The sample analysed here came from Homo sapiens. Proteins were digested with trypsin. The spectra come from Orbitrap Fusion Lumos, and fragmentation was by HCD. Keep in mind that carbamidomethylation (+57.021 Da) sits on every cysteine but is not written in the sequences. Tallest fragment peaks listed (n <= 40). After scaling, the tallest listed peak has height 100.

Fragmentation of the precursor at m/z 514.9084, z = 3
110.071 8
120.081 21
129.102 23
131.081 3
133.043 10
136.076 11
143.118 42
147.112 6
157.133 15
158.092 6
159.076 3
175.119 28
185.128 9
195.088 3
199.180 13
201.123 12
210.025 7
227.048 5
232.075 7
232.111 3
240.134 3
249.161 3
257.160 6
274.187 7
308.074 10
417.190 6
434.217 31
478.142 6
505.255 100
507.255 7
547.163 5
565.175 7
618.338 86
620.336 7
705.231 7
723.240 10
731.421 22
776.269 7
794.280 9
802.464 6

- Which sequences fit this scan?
  CM(ox)STSASALLACVR 99%

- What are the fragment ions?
  y(1)	175.119
y(2)	274.187
y(3)	434.217
y(4)	505.255
y(5)	618.338
y(6)	731.421
y(7)	802.464
b(2)	308.074
y(1)-NH3	158.092
y(2)-NH3	257.160
y(3)-NH3	417.190
b(4)-H2O	478.142
b(5)-H2O	565.175
b(7)-H2O	723.240
b(8)-H2O	794.280
a(1)	133.043
int. SA-CO	131.081
int. AL-CO	157.133
int. SA	159.076
int. AL	185.128
int. AC	232.075

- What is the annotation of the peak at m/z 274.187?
  That's y(2) at m/z 274.187, in other words the last 2 residues (VR), charge 1+.

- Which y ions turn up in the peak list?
  y1, y2, y3, y4, y5, y6 and y7.

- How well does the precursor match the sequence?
  The m/z calculates to 514.9073, so the error is +2.2 ppm.